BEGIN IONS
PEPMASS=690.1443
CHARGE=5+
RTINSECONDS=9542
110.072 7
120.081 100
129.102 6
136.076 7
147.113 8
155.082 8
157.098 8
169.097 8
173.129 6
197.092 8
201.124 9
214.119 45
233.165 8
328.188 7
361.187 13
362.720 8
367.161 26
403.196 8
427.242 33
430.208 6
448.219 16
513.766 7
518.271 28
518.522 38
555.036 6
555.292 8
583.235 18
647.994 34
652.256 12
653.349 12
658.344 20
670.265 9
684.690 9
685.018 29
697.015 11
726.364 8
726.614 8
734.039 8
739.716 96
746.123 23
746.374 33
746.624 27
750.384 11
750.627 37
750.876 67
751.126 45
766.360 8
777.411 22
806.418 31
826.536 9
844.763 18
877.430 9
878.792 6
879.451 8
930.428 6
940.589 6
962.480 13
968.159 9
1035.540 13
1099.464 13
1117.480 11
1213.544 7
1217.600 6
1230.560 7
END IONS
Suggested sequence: VNFSPPGDTN[Deamidated]SLFPGTWYLERVDEQHRRK
Confidence in the match: 90%
Competing matches: none found
Modifications: deamidation on N10 | Elemental formula: C154H228N44O47 | Monoisotopic mass: 3445.6804 Da | Matched intensity: 49% | Backbone bonds with an ion: 12 of 28 | Residues whose order the peaks leave open: V1-N2, P5-T9, G15-D23, Q25-R28
Labelled peaks: 110.072 is imm H, 120.081 is imm F, 129.102 is y1-H2O, 136.076 is imm Y, 147.113 is y1, 155.082 is int(PG), 173.129 is int(SL-CO), 197.092 is b2-NH3, 201.124 is int(SL), 214.119 is b2, 361.187 is b3, 362.720 is y5++, 367.161 is int(PPGD), 403.196 is int(FPGT), 427.242 is y6++, 430.208 is b4-H2O, 448.219 is b4, 583.235 is int(PPGDTN[Deamidated]), 658.344 is y15+++, 739.716 is y17+++, 777.411 is y18+++, 806.418 is y19+++, 844.763 is y20+++, 1035.540 is y16++, 1099.464 is b11-H2O, 1117.480 is b11, 1213.544 is b12-NH3, 1230.560 is b12

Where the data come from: The material is from Homo sapiens. Experimental condition: method: Q Exactive, LC-MS/MS. The protease here was trypsin. Ion dissociation was performed by HCD.